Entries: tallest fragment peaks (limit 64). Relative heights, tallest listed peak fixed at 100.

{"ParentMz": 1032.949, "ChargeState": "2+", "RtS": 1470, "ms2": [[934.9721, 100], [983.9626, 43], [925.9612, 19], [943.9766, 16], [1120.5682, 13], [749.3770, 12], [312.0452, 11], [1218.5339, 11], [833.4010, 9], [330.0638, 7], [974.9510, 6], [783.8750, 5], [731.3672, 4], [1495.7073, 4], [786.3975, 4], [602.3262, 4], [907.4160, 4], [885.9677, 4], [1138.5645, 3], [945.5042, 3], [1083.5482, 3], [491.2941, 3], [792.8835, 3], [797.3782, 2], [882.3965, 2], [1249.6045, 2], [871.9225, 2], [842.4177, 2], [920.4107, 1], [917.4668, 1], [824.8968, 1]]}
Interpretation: KFSKEEPVS[+79.9663]S[+79.9663]GPEEAVGK
Assignment confidence: strong, 90%
Monoisotopic mass: 2063.8854 Da
Share of listed intensity explained: 28%
Bonds covered: 4 of 17
Protein match: Nucleolar protein 56 (NOP56, O00567)
Order not fixed by the main ion series: K1-K4, P7-V8, G11-K18
Fragment annotation:
y8 786.3975
b4 491.2941
b6 749.3770
b8 945.5042
y12-H3PO4 1218.5339
b5-H2O 602.3262
b6-H2O 731.3672
b16-H3PO4++ 882.3965
p-H3PO4++ 983.9626

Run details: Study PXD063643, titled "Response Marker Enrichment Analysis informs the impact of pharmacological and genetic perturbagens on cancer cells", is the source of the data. The sample derives from Homo sapiens. Conditions of this sample: strain: P31/FUJ; material: acute myeloid leukaemia cell line cells; health: acute myeloid leukaemia; extract: phosphopeptide enrichment (TiO2). For digestion, trypsin was used. Mass spectrometer used: Q Exactive.